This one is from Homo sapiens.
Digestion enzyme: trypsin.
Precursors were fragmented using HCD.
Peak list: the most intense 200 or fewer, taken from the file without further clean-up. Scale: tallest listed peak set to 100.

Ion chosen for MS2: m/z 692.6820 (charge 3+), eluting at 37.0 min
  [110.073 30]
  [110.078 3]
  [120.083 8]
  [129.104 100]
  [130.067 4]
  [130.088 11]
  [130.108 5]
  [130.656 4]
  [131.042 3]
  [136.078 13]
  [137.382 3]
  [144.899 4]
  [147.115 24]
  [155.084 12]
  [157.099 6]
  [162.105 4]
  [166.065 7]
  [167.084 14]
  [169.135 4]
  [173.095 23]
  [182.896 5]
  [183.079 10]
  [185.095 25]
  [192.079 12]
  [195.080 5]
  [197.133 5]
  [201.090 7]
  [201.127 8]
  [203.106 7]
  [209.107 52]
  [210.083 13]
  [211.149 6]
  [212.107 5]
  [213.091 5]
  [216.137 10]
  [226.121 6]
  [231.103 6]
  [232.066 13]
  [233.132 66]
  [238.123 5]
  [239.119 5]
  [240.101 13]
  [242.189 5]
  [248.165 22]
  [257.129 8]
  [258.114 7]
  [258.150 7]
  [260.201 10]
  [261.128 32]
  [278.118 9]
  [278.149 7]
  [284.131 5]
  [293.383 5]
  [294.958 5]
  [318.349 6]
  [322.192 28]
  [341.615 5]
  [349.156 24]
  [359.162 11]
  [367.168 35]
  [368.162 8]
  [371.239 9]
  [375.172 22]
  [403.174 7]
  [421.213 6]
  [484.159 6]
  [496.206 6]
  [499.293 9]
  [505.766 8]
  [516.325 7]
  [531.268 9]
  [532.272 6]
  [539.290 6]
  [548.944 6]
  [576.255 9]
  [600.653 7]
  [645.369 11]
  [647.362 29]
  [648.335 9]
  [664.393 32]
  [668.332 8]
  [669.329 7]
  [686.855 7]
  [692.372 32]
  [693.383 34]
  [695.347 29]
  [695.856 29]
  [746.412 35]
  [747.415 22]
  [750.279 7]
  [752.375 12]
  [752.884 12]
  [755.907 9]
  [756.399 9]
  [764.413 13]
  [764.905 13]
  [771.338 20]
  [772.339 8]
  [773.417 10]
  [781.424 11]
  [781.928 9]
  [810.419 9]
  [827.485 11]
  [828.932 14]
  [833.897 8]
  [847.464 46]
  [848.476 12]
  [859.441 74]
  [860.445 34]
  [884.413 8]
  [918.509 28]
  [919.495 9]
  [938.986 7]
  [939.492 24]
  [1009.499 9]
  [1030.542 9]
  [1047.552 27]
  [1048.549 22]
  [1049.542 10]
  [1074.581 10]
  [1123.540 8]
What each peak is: 147.115 [y1]; 260.201 [y2]; 516.325 [y4]; 645.369 [y5]; 746.412 [y6]; 847.464 [y7]; 918.509 [y8]; 1047.552 [y9]; 201.090 [b2]; 129.104 [y1-H2O]; 130.088 [y1-NH3]; 242.189 [y2-H2O]; 371.239 [y3-NH3]; 499.293 [y4-NH3]; 183.079 [b2-H2O]; 173.095 [a2]; 130.108 [y1-H2O isotope]; 747.415 [y6 isotope]; 1048.549 [y9 isotope]
ID: (+42.01)-GTAELMQQKEATTEQQLK (confidence 0.90)
PTMs: acetylation on the N-terminus | Formula: C86H146N24O33S | Error: +1.8 ppm | Intensity explained: 24% | From protein: Betaine--homocysteine S-methyltransferase 1 (BHMT, Q93088) | Taxon: Homo sapiens | Residues whose order the peaks leave open: G1-T2, A3-K9